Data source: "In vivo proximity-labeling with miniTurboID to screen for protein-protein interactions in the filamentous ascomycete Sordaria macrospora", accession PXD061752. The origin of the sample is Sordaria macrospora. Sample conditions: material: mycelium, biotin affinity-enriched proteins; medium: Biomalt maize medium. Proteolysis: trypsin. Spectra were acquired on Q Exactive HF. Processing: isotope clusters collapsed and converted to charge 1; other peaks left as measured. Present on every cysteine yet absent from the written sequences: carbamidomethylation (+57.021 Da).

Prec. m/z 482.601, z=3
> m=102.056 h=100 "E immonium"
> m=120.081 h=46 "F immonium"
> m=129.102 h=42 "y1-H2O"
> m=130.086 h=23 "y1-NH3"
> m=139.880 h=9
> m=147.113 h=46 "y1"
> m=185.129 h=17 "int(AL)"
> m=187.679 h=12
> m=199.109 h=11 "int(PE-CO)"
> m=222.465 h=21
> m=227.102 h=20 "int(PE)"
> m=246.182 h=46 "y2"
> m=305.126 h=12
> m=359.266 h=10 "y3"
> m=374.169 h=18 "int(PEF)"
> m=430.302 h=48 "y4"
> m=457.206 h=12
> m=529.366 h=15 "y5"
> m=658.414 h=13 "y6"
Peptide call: LPEFTAEEVALVK - near certain
Monoisotopic mass: 1444.7813 Da
Matched intensity: 87%
Source protein: beta-glucosidase (SMACR_02293, A0A8S8ZHS7)
Residues: 285-297
Observed mass: 1444.781 Da
Residues whose order the peaks leave open: L1-E7